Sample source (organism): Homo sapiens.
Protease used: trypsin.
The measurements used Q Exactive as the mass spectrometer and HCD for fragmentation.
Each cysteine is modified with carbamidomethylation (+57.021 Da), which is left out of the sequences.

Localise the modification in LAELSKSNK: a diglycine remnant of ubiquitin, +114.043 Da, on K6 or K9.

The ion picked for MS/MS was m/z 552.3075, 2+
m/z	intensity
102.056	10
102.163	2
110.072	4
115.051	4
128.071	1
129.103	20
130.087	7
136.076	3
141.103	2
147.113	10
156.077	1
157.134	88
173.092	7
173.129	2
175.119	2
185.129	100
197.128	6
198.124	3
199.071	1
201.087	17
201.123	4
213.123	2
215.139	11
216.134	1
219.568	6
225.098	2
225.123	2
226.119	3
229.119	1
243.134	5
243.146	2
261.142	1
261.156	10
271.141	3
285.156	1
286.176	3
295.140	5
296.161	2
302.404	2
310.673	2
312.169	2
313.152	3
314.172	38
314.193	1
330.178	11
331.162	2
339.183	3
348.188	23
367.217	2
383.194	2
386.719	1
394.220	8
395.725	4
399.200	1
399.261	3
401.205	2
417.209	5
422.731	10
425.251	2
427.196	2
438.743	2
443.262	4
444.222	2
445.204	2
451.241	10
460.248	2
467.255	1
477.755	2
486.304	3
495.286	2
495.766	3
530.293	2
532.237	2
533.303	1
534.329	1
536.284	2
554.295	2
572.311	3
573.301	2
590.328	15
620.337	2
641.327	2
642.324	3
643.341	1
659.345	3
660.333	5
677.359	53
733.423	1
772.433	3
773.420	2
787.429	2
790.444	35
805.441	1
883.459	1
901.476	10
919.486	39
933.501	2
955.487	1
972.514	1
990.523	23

The modification is on K6: LAELSK(gg)SNK. y1 at 147.113 and y3 at 348.188 can be explained by K6 but not by K9.

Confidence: very high, 99%
Assignments: 147.113 = y1, 261.156 = y2, 348.188 = y3, 590.328 = y4, 677.359 = y5, 339.183 = y5++, 790.444 = y6, 395.725 = y6++, 919.486 = y7, 460.248 = y7++, 990.523 = y8, 495.766 = y8++, 185.129 = b2, 314.172 = b3, 129.103 = y1-H2O, 130.087 = y1-NH3, 243.146 = y2-H2O, 330.178 = y3-H2O, 331.162 = y3-NH3, 572.311 = y4-H2O, 573.301 = y4-NH3, 659.345 = y5-H2O, 660.333 = y5-NH3, 772.433 = y6-H2O, 773.420 = y6-NH3, 386.719 = y6-H2O++, 901.476 = y7-H2O, 451.241 = y7-H2O++, 972.514 = y8-H2O, 296.161 = b3-H2O, 157.134 = a2, 286.176 = a3, 173.092 = internal-AE-CO, 173.129 = internal-LS-CO, 201.087 = internal-AE, 201.123 = internal-LS, 215.139 = internal-EL-CO, 225.123 = internal-EL-H2O, 243.134 = internal-EL, 399.200 = internal-SK(gg)S-H2O, 401.205 = internal-AELS, 417.209 = internal-SK(gg)S, 425.251 = internal-LSK(gg)-H2O, 443.262 = internal-LSK(gg), 444.222 = internal-K(gg)SN, 530.293 = internal-LSK(gg)S, 102.056 = imm(E)